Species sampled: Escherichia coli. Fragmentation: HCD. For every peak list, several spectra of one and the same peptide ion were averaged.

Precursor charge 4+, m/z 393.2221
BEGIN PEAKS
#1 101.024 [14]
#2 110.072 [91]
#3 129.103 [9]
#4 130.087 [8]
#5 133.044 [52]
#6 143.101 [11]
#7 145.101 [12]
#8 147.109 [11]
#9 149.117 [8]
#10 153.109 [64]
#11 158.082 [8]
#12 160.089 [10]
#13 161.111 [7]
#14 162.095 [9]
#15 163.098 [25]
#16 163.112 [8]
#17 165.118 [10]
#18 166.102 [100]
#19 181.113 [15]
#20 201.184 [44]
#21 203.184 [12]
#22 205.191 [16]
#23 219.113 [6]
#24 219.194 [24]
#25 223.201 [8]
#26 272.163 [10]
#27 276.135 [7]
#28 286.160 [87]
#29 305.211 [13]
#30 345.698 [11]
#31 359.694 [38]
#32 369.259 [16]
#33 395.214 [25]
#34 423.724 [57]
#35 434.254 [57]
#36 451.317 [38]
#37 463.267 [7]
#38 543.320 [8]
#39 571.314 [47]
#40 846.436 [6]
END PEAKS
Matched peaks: imm. H = 110.072; imm. C(cam) = 133.044; internal FA = 219.113; internal FAG = 276.135; b(2)(2+) = 286.160; tag ion = 305.211; b(3)(2+) = 359.694; b(4)(2+) = 395.214; b(5)(2+) = 423.724; b(1) = 434.254; y(1) = 451.317; a(2) = 543.320; b(2) = 571.314; b(5) = 846.436
Possible peptides:
1. [iTRAQ8plex]-EHFAGLC[Carbamidomethyl]K[iTRAQ8plex]	confident
Mods: an iTRAQ 8-plex tag on the N-terminus, carbamidomethylation on C7 and an iTRAQ 8-plex tag on K8; Monoisotopic mass: 1568.8595 Da; Matched intensity: 53%; Source protein: Histidine--tRNA ligase (hisS, P60906); Protein's organism: Escherichia coli